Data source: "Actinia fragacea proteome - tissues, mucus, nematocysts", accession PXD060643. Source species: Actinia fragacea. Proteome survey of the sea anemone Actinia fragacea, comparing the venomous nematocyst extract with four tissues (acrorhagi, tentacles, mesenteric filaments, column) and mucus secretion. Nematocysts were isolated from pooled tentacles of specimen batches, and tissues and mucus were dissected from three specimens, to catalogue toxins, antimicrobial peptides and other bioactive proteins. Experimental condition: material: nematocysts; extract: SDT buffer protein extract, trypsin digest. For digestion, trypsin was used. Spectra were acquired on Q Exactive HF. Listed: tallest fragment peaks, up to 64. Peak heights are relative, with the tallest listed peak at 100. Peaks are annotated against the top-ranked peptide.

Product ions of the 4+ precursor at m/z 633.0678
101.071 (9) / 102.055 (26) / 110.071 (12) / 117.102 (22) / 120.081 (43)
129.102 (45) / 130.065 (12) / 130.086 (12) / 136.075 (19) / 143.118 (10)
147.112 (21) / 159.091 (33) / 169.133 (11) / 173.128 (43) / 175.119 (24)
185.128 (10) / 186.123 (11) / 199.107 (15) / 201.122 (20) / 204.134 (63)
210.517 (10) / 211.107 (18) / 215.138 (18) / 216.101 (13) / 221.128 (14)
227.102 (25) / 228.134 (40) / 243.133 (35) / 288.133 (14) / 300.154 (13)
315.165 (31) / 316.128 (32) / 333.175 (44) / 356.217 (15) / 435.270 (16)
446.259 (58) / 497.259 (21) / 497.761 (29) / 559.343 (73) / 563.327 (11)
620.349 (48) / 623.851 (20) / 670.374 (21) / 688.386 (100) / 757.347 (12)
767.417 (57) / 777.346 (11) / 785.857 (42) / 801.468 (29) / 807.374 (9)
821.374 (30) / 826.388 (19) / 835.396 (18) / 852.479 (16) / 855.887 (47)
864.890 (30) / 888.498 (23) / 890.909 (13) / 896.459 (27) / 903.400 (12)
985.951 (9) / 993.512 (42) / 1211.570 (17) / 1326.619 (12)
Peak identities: 147.11 [y1 +K] | 204.13 [y2 +G] | 333.18 [y3 +E] | 446.26 [y4 +L] | 559.34 [y5 +L] | 688.39 [y6 +E] | 801.47 [y7 +L] | 888.50 [y8 +S] | 316.13 [b2 +WE] | 1211.57 [b10] | 757.35 [b14^2] | 785.86 [b15^2 +G] | 821.37 [b16^2 +A] | 864.89 [b17^2 +S] | 985.95 [b19^2 +LE] | 129.10 [y1-H2O] | 130.09 [y1-NH3] | 186.12 [y2-H2O] | 315.17 [y3-H2O] | 670.37 [y6-H2O] | 777.35 [b15-NH3^2] | 855.89 [b17-H2O^2] | 288.13 [a2] | 173.13 [internal SL-CO] | 201.12 [internal SL] | 215.14 [internal LE-CO] | 243.13 [internal LE] | 300.15 [internal LEG] | 356.22 [internal LEL] | 102.06 [Imm-E] | 110.07 [Imm-H] | 159.09 [Imm-W]
Proposed peptide: WETEDKVSHVSTGGGASLELLEGK, probability 99%
Modifications: none | Cleavages seen: 12 of 23 | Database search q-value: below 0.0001 | Measured neutral mass: 2528.242 Da